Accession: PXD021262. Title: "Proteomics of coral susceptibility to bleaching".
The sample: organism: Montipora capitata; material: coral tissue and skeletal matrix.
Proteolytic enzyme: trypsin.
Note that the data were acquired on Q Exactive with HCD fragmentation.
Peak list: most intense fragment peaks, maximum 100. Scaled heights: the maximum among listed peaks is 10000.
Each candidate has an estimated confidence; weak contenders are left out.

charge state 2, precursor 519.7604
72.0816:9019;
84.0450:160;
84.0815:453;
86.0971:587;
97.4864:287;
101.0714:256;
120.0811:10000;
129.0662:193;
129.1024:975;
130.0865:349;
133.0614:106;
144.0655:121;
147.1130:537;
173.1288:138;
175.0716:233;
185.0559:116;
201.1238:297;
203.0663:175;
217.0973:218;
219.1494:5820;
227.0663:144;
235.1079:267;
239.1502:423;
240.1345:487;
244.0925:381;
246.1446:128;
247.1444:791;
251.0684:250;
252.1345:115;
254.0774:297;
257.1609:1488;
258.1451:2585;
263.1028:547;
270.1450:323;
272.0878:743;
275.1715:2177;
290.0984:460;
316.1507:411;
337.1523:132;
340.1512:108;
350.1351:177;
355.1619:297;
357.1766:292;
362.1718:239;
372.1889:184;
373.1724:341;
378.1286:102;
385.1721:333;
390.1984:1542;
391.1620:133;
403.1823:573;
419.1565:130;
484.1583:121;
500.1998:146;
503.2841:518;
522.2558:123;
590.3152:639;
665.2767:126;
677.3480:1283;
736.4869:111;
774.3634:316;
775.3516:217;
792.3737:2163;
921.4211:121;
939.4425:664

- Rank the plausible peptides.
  {"VFDSSLDQK": "secure, 99%"}

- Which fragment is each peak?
  - y1, 147.1130
- y2, 275.1715
- y3, 390.1984
- y4, 503.2841
- y5, 590.3152
- y6, 677.3480
- y7, 792.3737
- y8, 939.4425
- b2, 247.1444
- b3, 362.1718
- y1-H2O, 129.1024
- y1-NH3, 130.0865
- y2-H2O, 257.1609
- y2-NH3, 258.1451
- y3-H2O, 372.1889
- y3-NH3, 373.1724
- y7-H2O, 774.3634
- y7-NH3, 775.3516
- a2, 219.1494
- internal SL-CO, 173.1288
- internal SS, 175.0716
- internal DS-H2O, 185.0559
- internal SL, 201.1238
- internal DS, 203.0663
- internal FD-CO, 235.1079
- internal DQ, 244.0925
- internal FD, 263.1028
- internal DSS-H2O, 272.0878
- internal DSS, 290.0984
- internal SLD, 316.1507
- internal FDS, 350.1351
- internal LDQ, 357.1766
- internal DSSL, 403.1823
- immonium V, 72.0816
- immonium Q-NH3, 84.0450
- immonium K-NH3, 84.0815
- immonium L/I, 86.0971
- immonium Q, 101.0714
- immonium F, 120.0811

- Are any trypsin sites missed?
  It has none.

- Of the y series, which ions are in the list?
  y1, y2, y3, y4, y5, y6, y7 and y8.

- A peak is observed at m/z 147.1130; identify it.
  Ion y1 is the peak at m/z 147.1130: the last residue (K), charge 1+.